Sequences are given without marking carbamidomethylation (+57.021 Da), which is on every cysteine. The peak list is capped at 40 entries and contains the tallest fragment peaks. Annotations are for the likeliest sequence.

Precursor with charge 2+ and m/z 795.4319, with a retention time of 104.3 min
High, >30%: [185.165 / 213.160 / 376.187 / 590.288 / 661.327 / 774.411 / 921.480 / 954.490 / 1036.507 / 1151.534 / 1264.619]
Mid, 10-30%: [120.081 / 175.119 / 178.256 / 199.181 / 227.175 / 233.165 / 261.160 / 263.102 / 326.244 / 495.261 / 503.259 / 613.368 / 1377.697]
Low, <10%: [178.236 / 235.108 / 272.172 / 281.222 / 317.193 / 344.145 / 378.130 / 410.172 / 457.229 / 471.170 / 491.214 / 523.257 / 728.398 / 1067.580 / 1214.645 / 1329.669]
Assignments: 175.119 -> y1, 317.193 -> y3, 503.259 -> y5, 590.288 -> y6, 661.327 -> y7, 774.411 -> y8, 921.480 -> y9, 1036.507 -> y10, 1151.534 -> y11, 1264.619 -> y12, 1377.697 -> y13, 213.160 -> b2, 326.244 -> b3, 185.165 -> a2, 199.181 -> internal-LI-CO, 227.175 -> internal-LI, 235.108 -> internal-DF-CO, 263.102 -> internal-DF, 344.145 -> internal-IDD, 378.130 -> internal-DDF, 457.229 -> internal-IIDD, 491.214 -> internal-IDDF, 120.081 -> Imm-F
Peptide: VLIIDDFLASGEAAR
Conf.: 0.99
Molecular formula: C71H116N18O23
Precursor error: +2.0 ppm
Intensity explained: 70%
Stretches of unproven order: V1-L2, G11-E12
Likely interfering peptide: LFDFIPEDEVIPR (2+, m/z 795.42): 261.160 -> b2, 272.172 -> y2, 376.187 -> b3, 523.257 -> b4, 613.368 -> y5, 728.398 -> y6, 954.490 -> y8, 1067.580 -> y9, 1214.645 -> y10, 1329.669 -> y11

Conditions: Origin (species): Moorella thermoacetica ATCC 39073. Conditions of this sample: strain: ATCC 39073. Digestion enzyme: trypsin. Mass spectrometer: Orbitrap Fusion Lumos. Fragmentation method: HCD.